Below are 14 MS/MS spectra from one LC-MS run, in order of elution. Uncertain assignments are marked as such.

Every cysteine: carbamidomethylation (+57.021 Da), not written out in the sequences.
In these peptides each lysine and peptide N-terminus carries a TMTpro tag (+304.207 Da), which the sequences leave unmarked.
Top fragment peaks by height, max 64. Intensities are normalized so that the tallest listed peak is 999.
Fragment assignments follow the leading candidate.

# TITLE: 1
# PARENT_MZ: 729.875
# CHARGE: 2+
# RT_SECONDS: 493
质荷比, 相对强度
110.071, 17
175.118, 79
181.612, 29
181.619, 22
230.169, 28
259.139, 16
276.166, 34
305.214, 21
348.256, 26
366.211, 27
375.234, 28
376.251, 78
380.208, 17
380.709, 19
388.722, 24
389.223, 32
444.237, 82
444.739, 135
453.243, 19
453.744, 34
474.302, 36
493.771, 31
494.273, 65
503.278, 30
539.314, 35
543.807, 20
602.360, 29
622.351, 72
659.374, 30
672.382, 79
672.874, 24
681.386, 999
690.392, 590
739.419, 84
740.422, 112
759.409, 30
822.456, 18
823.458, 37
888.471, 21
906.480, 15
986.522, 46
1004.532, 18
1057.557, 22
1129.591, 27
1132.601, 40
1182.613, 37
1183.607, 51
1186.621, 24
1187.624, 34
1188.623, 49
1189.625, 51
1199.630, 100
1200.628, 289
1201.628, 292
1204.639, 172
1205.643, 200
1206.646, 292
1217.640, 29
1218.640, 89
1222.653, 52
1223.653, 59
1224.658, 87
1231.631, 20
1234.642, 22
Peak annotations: 175.118 y1 | 276.166 y2 | 375.234 y3 | 474.302 y4 | 602.360 y5 | 739.419 y6 | 376.251 b1 | 539.314 b2 | 259.139 y2-NH3 | 822.456 y7-H3PO4 | 622.351 b3-H3PO4 | 759.409 b4-H3PO4 | 380.208 b4-H3PO4++ | 444.237 b5-H3PO4++ | 493.771 b6-H3PO4++ | 348.256 a1 | 110.071 immonium H | 305.214 intact tag
Peptide matches: {"AYT[Phospho]HQVVTR": "strong"}
Order not shown by the fragments: none

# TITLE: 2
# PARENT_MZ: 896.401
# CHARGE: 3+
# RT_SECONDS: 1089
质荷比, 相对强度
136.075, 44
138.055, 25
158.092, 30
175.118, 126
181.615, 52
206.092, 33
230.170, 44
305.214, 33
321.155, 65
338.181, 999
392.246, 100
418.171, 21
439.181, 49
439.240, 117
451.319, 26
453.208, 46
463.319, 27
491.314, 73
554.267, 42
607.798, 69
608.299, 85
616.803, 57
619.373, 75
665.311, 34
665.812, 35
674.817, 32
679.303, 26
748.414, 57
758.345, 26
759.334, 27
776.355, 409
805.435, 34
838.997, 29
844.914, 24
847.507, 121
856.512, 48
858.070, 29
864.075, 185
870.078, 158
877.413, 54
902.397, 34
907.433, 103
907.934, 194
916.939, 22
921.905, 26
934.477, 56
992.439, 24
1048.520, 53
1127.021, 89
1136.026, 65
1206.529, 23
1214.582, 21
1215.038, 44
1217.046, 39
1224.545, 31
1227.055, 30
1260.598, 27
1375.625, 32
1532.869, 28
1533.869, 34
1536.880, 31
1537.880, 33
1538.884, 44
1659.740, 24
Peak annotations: 175.118 y1 | 338.181 y2 | 453.208 y3 | 679.303 y5 | 776.355 y6 | 392.246 b1 | 491.314 b2 | 619.373 b3 | 748.414 b4 | 805.435 b5 | 934.477 b6 | 1048.520 b7 | 1260.598 b9 | 1375.625 b10 | 158.092 y1-NH3 | 321.155 y2-NH3 | 758.345 y6-H2O | 759.334 y6-NH3 | 902.397 y8-H3PO4 | 1214.582 y11-H3PO4 | 607.798 y11-H3PO4++ | 665.311 y12-H3PO4++ | 907.433 b15-H3PO4++ | 463.319 a2 | 439.181 int. PPED | 136.075 immonium Y | 305.214 intact tag | 608.299 y11-H3PO4++ M+1 | 665.812 y12-H3PO4++ M+1 | 907.934 b15-H3PO4++ M+1
Peptide matches: {"SVQEGENPDDGVRGS[Phospho]PPEDYR": "very strong"}
Order not shown by the fragments: P8-D9, G11-S15, P17-E18

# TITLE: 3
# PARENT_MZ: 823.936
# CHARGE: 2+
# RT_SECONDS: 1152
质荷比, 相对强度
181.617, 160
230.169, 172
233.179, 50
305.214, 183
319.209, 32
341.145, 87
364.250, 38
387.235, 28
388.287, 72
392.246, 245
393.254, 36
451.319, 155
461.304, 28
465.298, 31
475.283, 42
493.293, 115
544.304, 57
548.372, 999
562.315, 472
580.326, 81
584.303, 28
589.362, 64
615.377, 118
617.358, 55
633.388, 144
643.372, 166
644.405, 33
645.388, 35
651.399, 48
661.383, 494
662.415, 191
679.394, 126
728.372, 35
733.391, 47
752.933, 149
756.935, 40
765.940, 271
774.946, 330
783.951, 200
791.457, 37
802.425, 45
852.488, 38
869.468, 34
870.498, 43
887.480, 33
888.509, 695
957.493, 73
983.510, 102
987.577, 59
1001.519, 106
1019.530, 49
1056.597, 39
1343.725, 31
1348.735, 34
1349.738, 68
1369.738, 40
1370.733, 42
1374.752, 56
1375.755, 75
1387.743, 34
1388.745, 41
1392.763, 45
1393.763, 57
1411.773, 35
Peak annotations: 451.319 y1 | 548.372 y2 | 662.415 y3 | 791.457 y4 | 888.509 y5 | 987.577 y6 | 392.246 b1 | 493.293 b2 | 644.405 y3-H2O | 645.388 y3-NH3 | 870.498 y5-H2O | 1056.597 y7-H3PO4 | 475.283 b2-H2O | 562.315 b3-H3PO4 | 661.383 b4-H3PO4 | 887.480 b6-H3PO4 | 1001.519 b7-H3PO4 | 364.250 a1 | 465.298 a2 | 774.946 p-H3PO4++ | 341.145 int. PEN | 305.214 intact tag
Peptide matches: {"STS[Phospho]VPENPK": "very strong"}
Order not shown by the fragments: none

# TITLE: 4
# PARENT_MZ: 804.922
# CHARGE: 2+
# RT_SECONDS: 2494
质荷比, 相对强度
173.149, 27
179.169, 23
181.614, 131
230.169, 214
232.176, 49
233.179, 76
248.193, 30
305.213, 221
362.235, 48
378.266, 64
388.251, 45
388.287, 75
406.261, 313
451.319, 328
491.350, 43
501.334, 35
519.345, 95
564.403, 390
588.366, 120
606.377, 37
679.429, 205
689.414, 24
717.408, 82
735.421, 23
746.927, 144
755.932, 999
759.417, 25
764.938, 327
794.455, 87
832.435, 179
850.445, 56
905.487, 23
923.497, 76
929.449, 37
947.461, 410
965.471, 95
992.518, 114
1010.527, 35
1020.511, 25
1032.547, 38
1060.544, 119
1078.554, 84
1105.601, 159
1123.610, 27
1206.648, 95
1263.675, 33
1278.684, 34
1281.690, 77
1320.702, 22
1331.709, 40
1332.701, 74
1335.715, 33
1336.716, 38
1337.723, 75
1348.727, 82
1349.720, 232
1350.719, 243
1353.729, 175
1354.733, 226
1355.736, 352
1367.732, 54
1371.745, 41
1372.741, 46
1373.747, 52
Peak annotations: 451.319 y1 | 564.403 y2 | 679.429 y3 | 794.455 y4 | 923.497 y5 | 406.261 b1 | 519.345 b2 | 905.487 y5-H2O | 992.518 y6-H3PO4 | 1105.601 y7-H3PO4 | 501.334 b2-H2O | 588.366 b3-H3PO4 | 717.408 b4-H3PO4 | 832.435 b5-H3PO4 | 947.461 b6-H3PO4 | 1060.544 b7-H3PO4 | 378.266 a1 | 491.350 a2 | 755.932 p-H3PO4++ | 305.213 intact tag
Peptide matches: {"TLS[Phospho]EDDLK": "very strong"}
Order not shown by the fragments: none

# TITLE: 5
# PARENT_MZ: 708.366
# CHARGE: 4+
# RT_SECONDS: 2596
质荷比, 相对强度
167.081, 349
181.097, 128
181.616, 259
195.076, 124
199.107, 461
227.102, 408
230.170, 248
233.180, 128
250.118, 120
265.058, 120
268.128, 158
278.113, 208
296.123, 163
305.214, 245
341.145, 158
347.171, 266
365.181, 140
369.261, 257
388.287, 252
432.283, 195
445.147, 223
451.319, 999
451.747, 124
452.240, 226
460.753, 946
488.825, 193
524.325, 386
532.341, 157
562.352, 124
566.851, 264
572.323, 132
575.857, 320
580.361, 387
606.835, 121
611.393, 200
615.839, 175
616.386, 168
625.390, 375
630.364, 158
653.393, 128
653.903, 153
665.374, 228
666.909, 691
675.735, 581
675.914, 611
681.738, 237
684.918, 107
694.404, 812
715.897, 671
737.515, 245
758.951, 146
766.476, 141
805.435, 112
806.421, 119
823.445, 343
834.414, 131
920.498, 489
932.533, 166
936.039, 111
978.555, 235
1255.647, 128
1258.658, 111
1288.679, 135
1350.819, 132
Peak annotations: 451.319 y1 | 580.361 y2 | 694.404 y3 | 823.445 y4 | 920.498 y5 | 460.753 y5++ | 737.515 b1 | 369.261 b1++ | 562.352 y2-H2O | 805.435 y4-H2O | 806.421 y4-NH3 | 451.747 y5-H2O++ | 452.240 y5-NH3++ | 432.283 b3-H3PO4++ | 488.825 b4-H3PO4++ | 532.341 b5-H3PO4++ | 572.323 b5-H2O++ | 575.857 b6-H3PO4++ | 615.839 b6-H2O++ | 625.390 b7-H3PO4++ | 665.374 b7-H2O++ | 1350.819 b8-H3PO4 | 675.914 b8-H3PO4++ | 715.897 b8-H2O++ | 181.097 int. TP-H2O | 199.107 int. TP | 227.102 int. PE | 265.058 int. PS[Phospho] | 341.145 int. PEN | 305.214 intact tag
Peptide matches: {"KGS[Phospho]LSSVTPS[Phospho]PTPENEK": "moderate", "KGS[Phospho]LSSVTPSPT[Phospho]PENEK": "very weak"}
These differ only in where the modification sits.

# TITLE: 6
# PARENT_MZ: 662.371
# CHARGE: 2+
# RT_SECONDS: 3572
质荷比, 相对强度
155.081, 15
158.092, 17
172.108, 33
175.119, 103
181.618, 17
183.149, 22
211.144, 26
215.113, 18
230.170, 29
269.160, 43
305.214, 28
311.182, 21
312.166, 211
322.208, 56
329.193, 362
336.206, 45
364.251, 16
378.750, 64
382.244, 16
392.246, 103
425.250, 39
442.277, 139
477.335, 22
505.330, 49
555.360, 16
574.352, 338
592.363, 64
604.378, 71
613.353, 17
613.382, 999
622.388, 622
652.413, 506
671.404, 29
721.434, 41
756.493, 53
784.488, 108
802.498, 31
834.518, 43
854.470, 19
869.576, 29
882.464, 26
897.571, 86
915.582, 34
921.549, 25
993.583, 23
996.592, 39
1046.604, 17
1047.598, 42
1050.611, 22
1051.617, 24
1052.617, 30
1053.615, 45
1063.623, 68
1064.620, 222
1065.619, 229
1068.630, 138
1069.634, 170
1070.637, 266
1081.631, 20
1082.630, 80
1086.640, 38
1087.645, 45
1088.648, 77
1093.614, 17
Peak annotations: 175.119 y1 | 329.193 y3 | 442.277 y4 | 555.360 y5 | 652.413 y6 | 392.246 b1 | 505.330 b2 | 882.464 b5 | 158.092 y1-NH3 | 215.113 y2-NH3 | 311.182 y3-H2O | 312.166 y3-NH3 | 425.250 y4-NH3 | 721.434 y7-H3PO4 | 834.518 y8-H3PO4 | 574.352 b3-H3PO4 | 671.404 b4-H3PO4 | 784.488 b5-H3PO4 | 897.571 b6-H3PO4 | 364.251 a1 | 477.335 a2 | 854.470 a5 | 613.382 p-H3PO4++ | 155.081 int. PG | 183.149 int. PI-CO | 211.144 int. PI | 305.214 intact tag
Peptide matches: {"SLS[Phospho]PILPGR": "very strong"}
Order not shown by the fragments: P7-G8

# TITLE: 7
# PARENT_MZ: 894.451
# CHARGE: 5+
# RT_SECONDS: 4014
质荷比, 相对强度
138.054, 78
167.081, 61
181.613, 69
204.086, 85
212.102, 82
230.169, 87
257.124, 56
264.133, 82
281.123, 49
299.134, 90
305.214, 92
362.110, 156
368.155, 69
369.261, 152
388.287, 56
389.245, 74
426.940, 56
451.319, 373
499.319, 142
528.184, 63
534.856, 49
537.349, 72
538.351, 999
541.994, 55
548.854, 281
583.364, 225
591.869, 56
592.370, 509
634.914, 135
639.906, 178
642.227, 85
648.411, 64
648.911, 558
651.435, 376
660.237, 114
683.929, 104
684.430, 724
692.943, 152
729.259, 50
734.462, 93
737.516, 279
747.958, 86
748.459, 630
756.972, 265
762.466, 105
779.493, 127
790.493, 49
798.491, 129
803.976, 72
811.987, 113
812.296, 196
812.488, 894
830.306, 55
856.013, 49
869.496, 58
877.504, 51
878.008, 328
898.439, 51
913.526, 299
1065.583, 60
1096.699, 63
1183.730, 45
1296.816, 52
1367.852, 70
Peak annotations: 451.319 y1 | 538.351 y2 | 651.435 y3 | 779.493 y4 | 1065.583 y7 | 898.439 y15++ | 737.516 b1 | 369.261 b1++ | 499.319 b3++ | 1096.699 b4 | 548.854 b4++ | 1183.730 b5 | 592.370 b5++ | 1296.816 b6 | 648.911 b6++ | 1367.852 b7 | 684.430 b7++ | 748.459 b8++ | 812.488 b9++ | 878.008 b10++ | 913.526 b11++ | 762.466 y4-NH3 | 583.364 b5-H2O++ | 639.906 b6-H2O++ | 803.976 b9-NH3++ | 869.496 b10-NH3++ | 212.102 int. PN | 257.124 int. QQ | 281.123 int. PSN-H2O | 299.134 int. PSN | 362.110 int. PPS[Phospho] | 660.237 int. PPS[Phospho]PSN | 305.214 intact tag
Peptide matches: {"KPYVSLAQQMAPPS[Phospho]PSNSTPNSSSGSNGNDQLSK": "weak", "KPYVSLAQQMAPPSPSNST[Phospho]PNSSSGSNGNDQLSK": "very weak", "KPYVSLAQQMAPPSPS[Phospho]NSTPNSSSGSNGNDQLSK": "very weak", "KPYVSLAQQMAPPSPSNS[Phospho]TPNSSSGSNGNDQLSK": "very weak"}
These differ only in where the modification sits.

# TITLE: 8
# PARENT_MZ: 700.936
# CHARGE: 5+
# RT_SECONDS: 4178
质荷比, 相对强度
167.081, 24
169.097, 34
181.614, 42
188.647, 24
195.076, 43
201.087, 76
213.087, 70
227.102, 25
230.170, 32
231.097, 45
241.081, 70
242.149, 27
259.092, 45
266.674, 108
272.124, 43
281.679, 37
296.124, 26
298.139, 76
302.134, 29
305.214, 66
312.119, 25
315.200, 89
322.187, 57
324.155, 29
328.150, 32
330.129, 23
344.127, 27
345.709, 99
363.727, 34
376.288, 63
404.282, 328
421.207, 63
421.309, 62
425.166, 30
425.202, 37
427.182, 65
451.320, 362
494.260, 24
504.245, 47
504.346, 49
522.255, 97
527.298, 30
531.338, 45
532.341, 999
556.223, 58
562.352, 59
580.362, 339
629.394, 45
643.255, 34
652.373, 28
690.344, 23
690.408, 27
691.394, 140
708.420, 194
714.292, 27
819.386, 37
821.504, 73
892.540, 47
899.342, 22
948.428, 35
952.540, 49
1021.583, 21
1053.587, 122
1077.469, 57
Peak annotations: 451.320 y1 | 580.362 y2 | 708.420 y3 | 821.504 y4 | 892.540 y5 | 1021.583 y6 | 404.282 b1 | 532.341 b2 | 629.394 b3 | 952.540 b6 | 1053.587 b7 | 562.352 y2-H2O | 281.679 y2-H2O++ | 690.408 y3-H2O | 691.394 y3-NH3 | 345.709 y3-H2O++ | 376.288 a1 | 504.346 a2 | 169.097 int. PA | 201.087 int. AE | 213.087 int. ET-H2O | 227.102 int. PE | 231.097 int. ET | 241.081 int. EE-H2O | 242.149 int. LQ | 259.092 int. EE | 272.124 int. AEA | 298.139 int. PAE | 312.119 int. AEE-H2O | 324.155 int. PPE | 328.150 int. PET | 330.129 int. AEE | 421.207 int. PPPE | 425.202 int. PPET | 427.182 int. PAEE | 522.255 int. PPPET | 556.223 int. PAEEE | 305.214 intact tag
Peptide matches: {"VQPPPETPAEEEMETET[Phospho]EAEALQEK": "weak", "VQPPPETPAEEEMET[Phospho]ETEAEALQEK": "weak"}
These differ only in where the modification sits.

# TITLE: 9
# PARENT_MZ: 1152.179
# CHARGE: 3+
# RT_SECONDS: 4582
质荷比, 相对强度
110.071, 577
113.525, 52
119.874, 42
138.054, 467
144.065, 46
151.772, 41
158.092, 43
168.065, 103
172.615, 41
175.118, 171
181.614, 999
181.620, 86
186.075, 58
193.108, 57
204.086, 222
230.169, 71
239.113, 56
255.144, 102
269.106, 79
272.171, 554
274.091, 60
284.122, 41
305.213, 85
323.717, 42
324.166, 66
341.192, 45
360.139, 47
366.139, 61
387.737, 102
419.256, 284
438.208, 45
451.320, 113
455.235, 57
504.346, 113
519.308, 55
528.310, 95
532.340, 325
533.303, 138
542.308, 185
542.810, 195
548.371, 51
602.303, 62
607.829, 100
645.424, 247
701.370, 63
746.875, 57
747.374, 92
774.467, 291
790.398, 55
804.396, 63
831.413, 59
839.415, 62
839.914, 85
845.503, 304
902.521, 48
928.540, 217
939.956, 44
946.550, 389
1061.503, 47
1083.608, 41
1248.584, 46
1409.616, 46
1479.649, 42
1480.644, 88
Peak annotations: 175.118 y1 | 272.171 y2 | 419.256 b1 | 532.340 b2 | 645.424 b3 | 774.467 b4 | 845.503 b5 | 946.550 b6 | 1083.608 b7 | 542.308 b7++ | 607.829 b8++ | 746.875 b10++ | 839.415 b12++ | 158.092 y1-NH3 | 255.144 y2-NH3 | 341.192 y3-H3PO4 | 455.235 y4-H3PO4 | 602.303 y5-H3PO4 | 701.370 y6-H3PO4 | 1248.584 y11-H3PO4 | 1479.649 y13-H3PO4 | 928.540 b6-H2O | 533.303 b7-H2O++ | 504.346 a2 | 239.113 int. TH | 269.106 int. HM | 360.139 int. TEE | 110.071 immonium H | 305.213 intact tag | 542.810 b7++ M+1 | 747.374 b10++ M+1 | 839.914 b12++ M+1
Peptide matches: {"NIIEATHMYDNAAEACSTTEEVFNS[Phospho]PR": "very strong"}
Order not shown by the fragments: Y9-D10, N11-A12, A13-S25

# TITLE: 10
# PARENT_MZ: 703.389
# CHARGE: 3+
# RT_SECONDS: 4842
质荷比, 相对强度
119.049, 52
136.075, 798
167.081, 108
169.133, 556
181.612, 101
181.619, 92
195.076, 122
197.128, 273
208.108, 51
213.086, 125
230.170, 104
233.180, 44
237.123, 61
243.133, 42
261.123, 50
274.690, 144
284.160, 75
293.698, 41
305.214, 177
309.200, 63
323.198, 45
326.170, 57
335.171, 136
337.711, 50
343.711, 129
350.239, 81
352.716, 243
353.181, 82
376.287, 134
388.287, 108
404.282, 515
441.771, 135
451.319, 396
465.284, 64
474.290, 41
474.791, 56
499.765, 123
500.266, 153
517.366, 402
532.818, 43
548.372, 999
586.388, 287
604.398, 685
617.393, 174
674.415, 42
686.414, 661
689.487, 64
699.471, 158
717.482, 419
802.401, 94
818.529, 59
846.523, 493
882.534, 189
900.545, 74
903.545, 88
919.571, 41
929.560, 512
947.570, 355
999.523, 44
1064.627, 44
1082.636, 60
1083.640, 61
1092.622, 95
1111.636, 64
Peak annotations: 451.319 y1 | 548.372 y2 | 274.690 y2++ | 802.401 y4 | 499.765 y6++ | 404.282 b1 | 517.366 b2 | 604.398 b3 | 717.482 b4 | 846.523 b5 | 947.570 b6 | 617.393 y3-H3PO4 | 309.200 y3-H3PO4++ | 352.716 y4-H3PO4++ | 900.545 y6-H3PO4 | 586.388 b3-H2O | 699.471 b4-H2O | 929.560 b6-H2O | 1092.622 b7-H2O | 376.287 a1 | 689.487 a4 | 818.529 a5 | 919.571 a6 | 169.133 int. PV-CO | 197.128 int. PV | 243.133 int. LE | 261.123 int. YP | 284.160 int. PVS | 136.075 immonium Y | 305.214 intact tag | 500.266 y6++ M+1
Peptide matches: {"VLSLETYPVSS[Phospho]PK": "very strong"}
Order not shown by the fragments: P8-V9, S10-S11

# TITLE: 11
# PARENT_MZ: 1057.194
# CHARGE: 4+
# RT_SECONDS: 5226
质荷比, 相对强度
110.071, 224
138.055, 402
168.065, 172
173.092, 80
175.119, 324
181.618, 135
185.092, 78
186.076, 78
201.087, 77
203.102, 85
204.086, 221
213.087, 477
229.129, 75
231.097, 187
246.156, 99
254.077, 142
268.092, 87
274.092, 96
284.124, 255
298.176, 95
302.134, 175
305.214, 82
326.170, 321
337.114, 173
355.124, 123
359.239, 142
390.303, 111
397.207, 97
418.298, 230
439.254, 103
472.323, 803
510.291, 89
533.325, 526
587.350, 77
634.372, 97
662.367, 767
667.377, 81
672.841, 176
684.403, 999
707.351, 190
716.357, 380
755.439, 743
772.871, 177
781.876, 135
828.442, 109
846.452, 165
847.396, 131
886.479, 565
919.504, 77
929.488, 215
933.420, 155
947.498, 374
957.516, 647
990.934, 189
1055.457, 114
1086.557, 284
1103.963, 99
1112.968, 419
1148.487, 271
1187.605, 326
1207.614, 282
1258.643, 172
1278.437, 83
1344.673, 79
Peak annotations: 175.119 y1 | 246.156 y2 | 359.239 y3 | 472.323 y4 | 587.350 y5 | 684.403 y6 | 755.439 y7 | 886.479 y8 | 957.516 y9 | 1086.557 y10 | 1187.605 y11 | 1258.643 y12 | 418.298 b1 | 533.325 b2 | 662.367 b3 | 846.452 b5 | 947.498 b6 | 1207.614 b8 | 1344.673 b9 | 672.841 b9++ | 716.357 b10++ | 781.876 b11++ | 847.396 b12++ | 933.420 b14++ | 990.934 b15++ | 1055.457 b16++ | 1112.968 b17++ | 1148.487 b18++ | 229.129 y2-NH3 | 667.377 y6-NH3 | 828.442 b5-H2O | 929.488 b6-H2O | 707.351 b10-H2O++ | 772.871 b11-H2O++ | 1103.963 b17-H2O++ | 390.303 a1 | 634.372 a3 | 919.504 a6 | 173.092 int. AT | 185.092 int. PS | 201.087 int. EA | 203.102 int. TE-CO | 213.087 int. PD | 231.097 int. TE | 284.124 int. APD | 302.134 int. TEA | 326.170 int. PDI | 397.207 int. APDI | 439.254 int. PDIL | 510.291 int. PDILA | 110.071 immonium H | 305.214 intact tag
Peptide matches: {"IDEPSTPYHSMMGDDEDACS[Phospho]DTEATEAMAPDILAR": "weak", "IDEPSTPYHSMMGDDEDACSDT[Phospho]EATEAMAPDILAR": "weak"}
These differ only in where the modification sits.

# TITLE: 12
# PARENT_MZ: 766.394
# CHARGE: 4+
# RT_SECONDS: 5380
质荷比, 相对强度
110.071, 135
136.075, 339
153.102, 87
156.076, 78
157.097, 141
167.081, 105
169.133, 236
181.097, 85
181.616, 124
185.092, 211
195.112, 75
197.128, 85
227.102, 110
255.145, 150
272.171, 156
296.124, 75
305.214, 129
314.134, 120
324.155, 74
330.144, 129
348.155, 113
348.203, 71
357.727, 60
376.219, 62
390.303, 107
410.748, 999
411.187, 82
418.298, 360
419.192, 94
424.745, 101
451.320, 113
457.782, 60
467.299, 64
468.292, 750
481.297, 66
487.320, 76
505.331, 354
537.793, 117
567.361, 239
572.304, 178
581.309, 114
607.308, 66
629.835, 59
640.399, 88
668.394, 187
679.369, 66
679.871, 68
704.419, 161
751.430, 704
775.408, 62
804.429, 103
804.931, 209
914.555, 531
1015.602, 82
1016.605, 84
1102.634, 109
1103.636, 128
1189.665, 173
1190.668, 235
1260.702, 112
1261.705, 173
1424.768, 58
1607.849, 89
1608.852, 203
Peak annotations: 272.171 y2 | 468.292 y4 | 567.361 y5 | 704.419 y6 | 914.555 y8 | 457.782 y8++ | 1015.602 y9 | 1102.634 y10 | 1189.665 y11 | 1260.702 y12 | 1607.849 y15 | 804.429 y15++ | 418.298 b1 | 505.331 b2 | 668.394 b3 | 255.145 y2-NH3 | 487.320 b2-H2O | 751.430 b4-H3PO4 | 390.303 a1 | 640.399 a3 | 157.097 int. SP-CO | 167.081 int. SP-H2O | 169.133 int. PV-CO | 185.092 int. SP | 195.112 int. PP | 197.128 int. PV | 227.102 int. PE | 296.124 int. PES-H2O | 314.134 int. PES | 324.155 int. PPE | 330.144 int. PSY-H2O | 348.155 int. PSY | 348.203 int. PLH | 411.187 int. PPES | 419.192 int. PSYA | 607.308 int. PPESPV | 110.071 immonium H | 136.075 immonium Y | 305.214 intact tag | 1016.605 y9 M+1 | 1103.636 y10 M+1 | 1190.668 y11 M+1 | 1261.705 y12 M+1
Peptide matches: {"ISYT[Phospho]PPESPVPSYASSTPLHVPVPR": "very strong"}
Order not shown by the fragments: T4-V10, P11-Y13, P18-L19, P22-V23, P24-R25

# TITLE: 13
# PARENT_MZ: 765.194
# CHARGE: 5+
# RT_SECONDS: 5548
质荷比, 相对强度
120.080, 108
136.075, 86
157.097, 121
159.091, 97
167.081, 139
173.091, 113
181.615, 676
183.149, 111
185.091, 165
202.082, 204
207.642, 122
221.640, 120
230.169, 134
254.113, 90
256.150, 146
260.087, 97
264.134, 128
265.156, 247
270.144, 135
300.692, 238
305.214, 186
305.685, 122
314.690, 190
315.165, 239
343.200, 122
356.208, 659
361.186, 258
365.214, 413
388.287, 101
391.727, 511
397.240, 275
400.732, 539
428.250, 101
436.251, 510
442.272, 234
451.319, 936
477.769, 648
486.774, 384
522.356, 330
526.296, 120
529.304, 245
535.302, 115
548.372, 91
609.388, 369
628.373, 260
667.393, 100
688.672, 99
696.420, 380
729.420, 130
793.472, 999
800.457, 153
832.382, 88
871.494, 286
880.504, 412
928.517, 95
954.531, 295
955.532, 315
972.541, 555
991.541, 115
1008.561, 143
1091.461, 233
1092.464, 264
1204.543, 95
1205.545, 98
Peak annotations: 451.319 y1 | 522.356 y2 | 609.388 y3 | 696.420 y4 | 793.472 y5 | 397.240 y5++ | 880.504 y6 | 1008.561 y7 | 442.272 b1 | 221.640 b1++ | 529.304 b2 | 265.156 b2++ | 628.373 b3 | 314.690 b3++ | 729.420 b4 | 365.214 b4++ | 800.457 b5 | 400.732 b5++ | 871.494 b6 | 436.251 b6++ | 972.541 b7 | 486.774 b7++ | 535.302 b8++ | 991.541 y7-NH3 | 256.150 b2-H2O++ | 305.685 b3-H2O++ | 356.208 b4-H2O++ | 391.727 b5-H2O++ | 954.531 b7-H2O | 477.769 b7-H2O++ | 526.296 b8-H2O++ | 157.097 int. SP-CO | 167.081 int. SP-H2O | 173.091 int. TA | 185.091 int. SP | 202.082 int. SN | 260.087 int. SGD | 270.144 int. ATP | 315.165 int. LSN | 428.250 int. LLSN | 305.214 intact tag | 955.532 b7-H2O M+1
Peptide matches: {"HSVTAATPPPS[Phospho]PTSGESGDLLSNLLQSPSSAK": "weak", "HSVTAATPPPSPTS[Phospho]GESGDLLSNLLQSPSSAK": "very weak", "HSVTAATPPPSPTSGES[Phospho]GDLLSNLLQSPSSAK": "very weak", "HSVTAATPPPSPTSGESGDLLS[Phospho]NLLQSPSSAK": "very weak"}
These differ only in where the modification sits.

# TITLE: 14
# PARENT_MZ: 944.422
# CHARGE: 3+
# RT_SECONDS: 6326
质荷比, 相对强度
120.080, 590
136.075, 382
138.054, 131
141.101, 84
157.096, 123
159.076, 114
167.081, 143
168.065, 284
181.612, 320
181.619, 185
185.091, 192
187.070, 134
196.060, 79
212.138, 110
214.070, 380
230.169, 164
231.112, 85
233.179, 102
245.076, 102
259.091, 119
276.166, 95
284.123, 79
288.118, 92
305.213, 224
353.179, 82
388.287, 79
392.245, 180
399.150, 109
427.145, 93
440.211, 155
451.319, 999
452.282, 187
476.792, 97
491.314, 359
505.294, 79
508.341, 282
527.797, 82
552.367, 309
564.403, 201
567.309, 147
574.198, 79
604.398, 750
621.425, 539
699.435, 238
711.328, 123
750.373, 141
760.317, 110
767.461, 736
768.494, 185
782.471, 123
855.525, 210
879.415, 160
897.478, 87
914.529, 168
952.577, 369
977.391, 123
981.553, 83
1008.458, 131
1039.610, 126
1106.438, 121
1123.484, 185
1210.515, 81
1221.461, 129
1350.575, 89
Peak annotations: 451.319 y1 | 564.403 y2 | 621.425 y3 | 768.494 y4 | 855.525 y5 | 952.577 y6 | 476.792 y6++ | 1039.610 y7 | 452.282 b1 | 567.309 b2 | 977.391 b5 | 1106.438 b6 | 1221.461 b7 | 604.398 y3-NH3 | 750.373 b4-H3PO4 | 879.415 b5-H3PO4 | 1008.458 b6-H3PO4 | 1123.484 b7-H3PO4 | 1210.515 b8-H3PO4 | 157.096 int. SP-CO | 159.076 int. SA | 167.081 int. SP-H2O | 185.091 int. SP | 245.076 int. ED | 259.091 int. EE | 120.080 immonium F | 305.213 intact tag
Peptide matches: {"FDS[Phospho]NEEDSAS[Phospho]VFSPSFGLK": "moderate", "FDS[Phospho]NEEDSASVFS[Phospho]PSFGLK": "very weak"}
These differ only in where the modification sits.

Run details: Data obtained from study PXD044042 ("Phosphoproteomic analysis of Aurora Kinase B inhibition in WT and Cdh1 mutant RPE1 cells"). Sample from Homo sapiens. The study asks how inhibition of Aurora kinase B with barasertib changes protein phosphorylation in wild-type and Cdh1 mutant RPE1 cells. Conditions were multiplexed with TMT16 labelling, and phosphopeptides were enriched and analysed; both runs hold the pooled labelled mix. Digestion of the proteins employed trypsin. For these measurements the instrument was Orbitrap Eclipse and fragmentation was done by HCD.